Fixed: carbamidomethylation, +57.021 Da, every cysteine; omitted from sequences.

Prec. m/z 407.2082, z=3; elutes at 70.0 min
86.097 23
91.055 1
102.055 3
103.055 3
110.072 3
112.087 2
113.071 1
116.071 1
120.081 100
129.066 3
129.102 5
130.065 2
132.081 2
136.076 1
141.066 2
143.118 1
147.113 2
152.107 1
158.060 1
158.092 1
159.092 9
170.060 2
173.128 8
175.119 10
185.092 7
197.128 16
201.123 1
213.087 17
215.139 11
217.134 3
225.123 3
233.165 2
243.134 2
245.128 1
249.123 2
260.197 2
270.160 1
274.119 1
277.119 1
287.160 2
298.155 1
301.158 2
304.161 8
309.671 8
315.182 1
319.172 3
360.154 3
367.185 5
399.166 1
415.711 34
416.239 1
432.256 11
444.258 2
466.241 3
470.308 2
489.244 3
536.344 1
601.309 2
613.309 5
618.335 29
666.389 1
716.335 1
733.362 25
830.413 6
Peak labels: 175.119 -> y1 +R, 304.161 -> y2 +E, 432.256 -> y3 +K, 618.335 -> y4 +W, 309.671 -> y4^2, 733.362 -> y5 +D, 367.185 -> y5^2, 830.413 -> y6 +P, 415.711 -> y6^2, 489.244 -> y7^2 +F, 243.134 -> b2 +EL, 158.092 -> y1-17, 601.309 -> y4-17, 301.158 -> y4-17^2, 716.335 -> y5-17, 225.123 -> b2-18, 102.055 -> a1, 215.139 -> a2, 185.092 -> internal PD-28, 213.087 -> internal PD, 217.134 -> internal FP-28, 245.128 -> internal FP, 315.182 -> internal WK, 360.154 -> internal FPD, 399.166 -> internal PDW, 86.097 -> imm L/I, 112.087 -> imm R-17, 120.081 -> imm F, 159.092 -> imm W
Putative peptide: ELFPDWKER
Certainty: 99%
Molecular formula: C57H82N14O16; Precursor error: -0.5 ppm; Taxon: Dicentrarchus labrax; Measured neutral mass: 1218.603 Da

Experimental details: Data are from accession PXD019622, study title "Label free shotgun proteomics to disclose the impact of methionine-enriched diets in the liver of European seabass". Taxon: Dicentrarchus labrax. Recorded for this sample: material: liver; time: 85 days of feeding. Digestion protease: trypsin. The mass spectrometer was Q Exactive.